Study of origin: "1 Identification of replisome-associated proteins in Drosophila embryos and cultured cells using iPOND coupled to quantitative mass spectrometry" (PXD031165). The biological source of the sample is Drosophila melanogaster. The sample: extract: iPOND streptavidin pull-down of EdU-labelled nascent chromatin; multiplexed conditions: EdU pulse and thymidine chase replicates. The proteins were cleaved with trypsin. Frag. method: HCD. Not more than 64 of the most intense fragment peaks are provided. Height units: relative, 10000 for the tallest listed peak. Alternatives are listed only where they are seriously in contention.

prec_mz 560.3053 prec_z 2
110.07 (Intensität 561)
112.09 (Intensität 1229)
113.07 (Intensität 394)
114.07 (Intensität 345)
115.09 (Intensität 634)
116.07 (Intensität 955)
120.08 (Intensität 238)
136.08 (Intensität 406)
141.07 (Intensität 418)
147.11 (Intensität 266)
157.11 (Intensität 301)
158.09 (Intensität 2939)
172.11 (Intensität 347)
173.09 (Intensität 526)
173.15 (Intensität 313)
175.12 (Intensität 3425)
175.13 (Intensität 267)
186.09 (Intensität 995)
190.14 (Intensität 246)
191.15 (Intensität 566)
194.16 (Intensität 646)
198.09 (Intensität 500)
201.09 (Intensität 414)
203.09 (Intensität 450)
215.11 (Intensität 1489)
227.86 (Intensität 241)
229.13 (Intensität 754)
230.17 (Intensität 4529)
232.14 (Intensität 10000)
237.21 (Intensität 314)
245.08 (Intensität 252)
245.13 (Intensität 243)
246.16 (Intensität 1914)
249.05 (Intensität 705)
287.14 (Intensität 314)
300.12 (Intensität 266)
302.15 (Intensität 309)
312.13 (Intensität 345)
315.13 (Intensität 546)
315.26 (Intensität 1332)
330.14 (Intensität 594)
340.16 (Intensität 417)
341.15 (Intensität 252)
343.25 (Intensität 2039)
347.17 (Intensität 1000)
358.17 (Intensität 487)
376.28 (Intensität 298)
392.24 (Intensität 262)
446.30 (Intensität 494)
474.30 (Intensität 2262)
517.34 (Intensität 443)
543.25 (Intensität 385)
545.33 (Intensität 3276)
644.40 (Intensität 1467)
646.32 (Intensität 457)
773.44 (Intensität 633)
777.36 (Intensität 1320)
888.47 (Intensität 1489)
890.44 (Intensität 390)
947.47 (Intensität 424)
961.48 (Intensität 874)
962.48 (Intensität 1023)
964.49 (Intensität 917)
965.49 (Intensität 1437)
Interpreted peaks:
175.12	y1
232.14	y2
347.17	y3
646.32	y6
777.36	y7
343.25	b1
474.30	b2
545.33	b3
644.40	b4
773.44	b5
888.47	b6
157.11	y1-H2O
158.09	y1-NH3
215.11	y2-NH3
330.14	y3-NH3
315.26	a1
446.30	a2
517.34	a3
203.09	int(MA)
245.08	int(ED)
302.15	int(MAV)
112.09	Imm-R-NH3
230.17	intact tag
First choice: (tmt)-LMAVEDGR [secure]
Molecular formula: C44[13C]4H83N12[15N]O15S
Calculated mass: 1118.5957 Da
Precursor mass error: +0.3 ppm
Intensity explained: 66%
Bonds covered: 7 of 7
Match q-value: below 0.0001
Source protein: Programmed cell death protein 4 (Pdcd4, Q9VY91)
Protein positions: 59-66
Order not fixed by the main ion series: none